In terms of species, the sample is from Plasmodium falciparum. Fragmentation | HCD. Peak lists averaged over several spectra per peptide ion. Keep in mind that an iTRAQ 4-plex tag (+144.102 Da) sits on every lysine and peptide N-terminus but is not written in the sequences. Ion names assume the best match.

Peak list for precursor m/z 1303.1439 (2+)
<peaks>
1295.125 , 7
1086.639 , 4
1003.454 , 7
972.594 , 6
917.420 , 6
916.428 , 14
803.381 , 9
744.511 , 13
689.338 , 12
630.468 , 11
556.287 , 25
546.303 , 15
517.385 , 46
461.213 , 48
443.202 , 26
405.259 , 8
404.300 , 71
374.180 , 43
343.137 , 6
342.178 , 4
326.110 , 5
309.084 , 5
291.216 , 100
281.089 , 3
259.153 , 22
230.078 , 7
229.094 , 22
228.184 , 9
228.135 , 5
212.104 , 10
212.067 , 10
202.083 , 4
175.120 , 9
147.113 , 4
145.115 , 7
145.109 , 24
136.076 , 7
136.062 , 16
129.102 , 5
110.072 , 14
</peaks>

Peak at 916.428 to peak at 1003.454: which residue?
The two peaks differ by 87.026; this matches serine (S), residue mass 87.032.

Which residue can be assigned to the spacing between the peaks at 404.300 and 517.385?
That is a gap of 113.085, so it matches leucine or isoleucine (L/I) (residue mass 113.084).

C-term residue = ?
K, lysine.

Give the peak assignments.
- y1 +K, 291.22
- y2 +L, 404.30
- y3 +I, 517.39
- y4 +I, 630.47
- y5 +N, 744.51
- y7 +NN, 972.59
- y8 +N, 1086.64
- b1 +N, 259.15
- b2 +D, 374.18
- b3 +S, 461.21
- b7, 916.43
- b8 +S, 1003.45
- b3-H2O, 443.20
- b4-H2O, 556.29
- int. NS, 202.08
- int. IN, 228.14
- int. NN, 229.09
- int. INN, 342.18
- int. NNN, 343.14
- whole tag, 145.11
- b7 isotope, 917.42

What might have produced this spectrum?
NDSINNNSSSNNNNNNNIILK, 0.99

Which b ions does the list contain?
b1, b2, b3, b7 and b8.

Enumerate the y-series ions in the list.
y1, y2, y3, y4, y5, y7 and y8.